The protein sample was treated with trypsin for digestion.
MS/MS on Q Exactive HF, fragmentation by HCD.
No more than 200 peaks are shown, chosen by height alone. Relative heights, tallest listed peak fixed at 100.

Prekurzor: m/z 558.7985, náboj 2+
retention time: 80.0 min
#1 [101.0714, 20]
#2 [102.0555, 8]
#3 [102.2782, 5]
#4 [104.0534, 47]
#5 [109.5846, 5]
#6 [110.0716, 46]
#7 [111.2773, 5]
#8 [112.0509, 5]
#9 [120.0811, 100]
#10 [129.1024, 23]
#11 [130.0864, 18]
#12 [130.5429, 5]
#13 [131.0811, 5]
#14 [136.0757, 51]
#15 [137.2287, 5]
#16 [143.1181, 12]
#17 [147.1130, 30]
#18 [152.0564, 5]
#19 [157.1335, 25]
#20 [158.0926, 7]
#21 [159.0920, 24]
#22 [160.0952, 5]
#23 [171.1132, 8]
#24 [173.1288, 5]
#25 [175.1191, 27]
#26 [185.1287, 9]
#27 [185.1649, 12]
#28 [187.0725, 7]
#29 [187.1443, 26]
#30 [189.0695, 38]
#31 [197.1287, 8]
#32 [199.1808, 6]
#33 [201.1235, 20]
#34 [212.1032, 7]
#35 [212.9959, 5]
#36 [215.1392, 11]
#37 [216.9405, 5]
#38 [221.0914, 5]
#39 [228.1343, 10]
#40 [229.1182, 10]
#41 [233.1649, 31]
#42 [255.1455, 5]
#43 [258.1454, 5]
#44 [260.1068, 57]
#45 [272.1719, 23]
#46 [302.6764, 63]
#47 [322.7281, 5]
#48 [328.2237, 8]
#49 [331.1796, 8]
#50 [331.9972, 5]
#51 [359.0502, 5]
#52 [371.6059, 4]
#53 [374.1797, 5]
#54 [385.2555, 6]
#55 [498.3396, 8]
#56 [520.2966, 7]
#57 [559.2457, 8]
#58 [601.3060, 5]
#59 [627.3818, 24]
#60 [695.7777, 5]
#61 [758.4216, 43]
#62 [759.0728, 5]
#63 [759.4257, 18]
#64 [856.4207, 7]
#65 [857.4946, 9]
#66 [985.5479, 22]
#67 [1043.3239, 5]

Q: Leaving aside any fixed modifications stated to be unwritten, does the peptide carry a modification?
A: No reportable modification.

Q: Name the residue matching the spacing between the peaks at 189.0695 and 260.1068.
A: The peaks are 71.0373 apart, matching alanine (A) with residue mass 71.0371.

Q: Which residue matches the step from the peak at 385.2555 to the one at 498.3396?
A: The peaks are 113.0841 apart, matching leucine or isoleucine (L/I) with residue mass 113.0841.

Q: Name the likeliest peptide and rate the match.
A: MGAVMELIPR
Conf.: firm

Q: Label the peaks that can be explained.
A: 102.0555 = imm(E), 104.0534 = imm(M), 158.0926 = y1-NH3, 175.1191 = y1, 189.0695 = b2, 228.1343 = int(GAV), 255.1455 = y2-NH3, 260.1068 = b3, 272.1719 = y2, 385.2555 = y3, 498.3396 = y4, 627.3818 = y5, 758.4216 = y6, 759.4257 = y6 iso1, 857.4946 = y7, 985.5479 = y9

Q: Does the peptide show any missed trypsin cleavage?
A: None present.